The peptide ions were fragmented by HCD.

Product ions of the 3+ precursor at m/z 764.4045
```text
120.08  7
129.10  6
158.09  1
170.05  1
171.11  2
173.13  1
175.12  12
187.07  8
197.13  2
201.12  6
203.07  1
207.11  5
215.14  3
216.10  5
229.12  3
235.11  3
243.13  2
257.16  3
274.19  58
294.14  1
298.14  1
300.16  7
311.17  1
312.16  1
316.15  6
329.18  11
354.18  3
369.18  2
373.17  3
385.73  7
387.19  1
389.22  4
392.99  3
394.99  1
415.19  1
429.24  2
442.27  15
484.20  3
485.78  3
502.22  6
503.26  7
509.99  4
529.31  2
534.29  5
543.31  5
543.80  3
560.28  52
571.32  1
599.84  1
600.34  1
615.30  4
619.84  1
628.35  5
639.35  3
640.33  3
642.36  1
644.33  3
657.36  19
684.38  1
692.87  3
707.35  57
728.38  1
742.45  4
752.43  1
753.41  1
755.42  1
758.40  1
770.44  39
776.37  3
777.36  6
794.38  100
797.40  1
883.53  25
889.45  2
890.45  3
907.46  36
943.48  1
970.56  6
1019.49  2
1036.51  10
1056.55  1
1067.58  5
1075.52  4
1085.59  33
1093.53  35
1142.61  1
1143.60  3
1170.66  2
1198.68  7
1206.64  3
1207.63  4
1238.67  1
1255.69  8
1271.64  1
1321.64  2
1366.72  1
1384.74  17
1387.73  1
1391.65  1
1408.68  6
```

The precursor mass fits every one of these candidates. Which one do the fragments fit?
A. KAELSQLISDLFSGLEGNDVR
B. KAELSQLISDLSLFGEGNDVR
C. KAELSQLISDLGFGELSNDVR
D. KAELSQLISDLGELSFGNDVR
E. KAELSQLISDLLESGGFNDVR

Choose D, KAELSQLISDLGELSFGNDVR.

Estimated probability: 99%
Assignments: y7 794.38, y2 274.19, y6 707.35, y5 560.28, b7 770.44, y8 907.46, y10 1093.53, b10 1085.59, b8 883.53, b6 657.36, b13 1384.74, b4 442.27, y1 175.12, b3 329.18, y9 1036.51, int GE 187.07, b12 1255.69, b11 1198.68, imm F 120.08, int LGE 300.16, y4 503.26, b7++ 385.73, int LS 201.12, int ISD 316.15, y13 1408.68, y7-NH3 777.36, b9 970.56, b12++ 628.35, int SQ 216.10, int SF-CO 207.11, b10-H2O++ 534.29, b10-H2O 1067.58, a7 742.45, y10-H2O 1075.52, y3 389.22, y7-H2O 776.37, b6-NH3 640.33, int SDLG 373.17, y6++ 354.18, int EL-CO 215.14, b13++ 692.87, b6-H2O 639.35, b9++ 485.78, y2-NH3 257.16, int SF 235.11, int DL 229.12, y12 1321.64, y8-H2O 889.45, int LG 171.11, int LISD 429.24, int EL 243.13, int GELS 387.19, b11++ isotope 600.34, b7-NH3 753.41, int SD 203.07, int LS-CO 173.13, y1-NH3 158.09, int ISD-H2O 298.14, b3-H2O 311.17, b18-NH3++ 943.48, b12-NH3 1238.67, prec-H2O+++ 758.40, y13-NH3 1391.65, b12-NH3++ 619.84, b13-H2O 1366.72, b3-NH3 312.16, b7-H2O 752.43, b11++ 599.84, int DLGE 415.19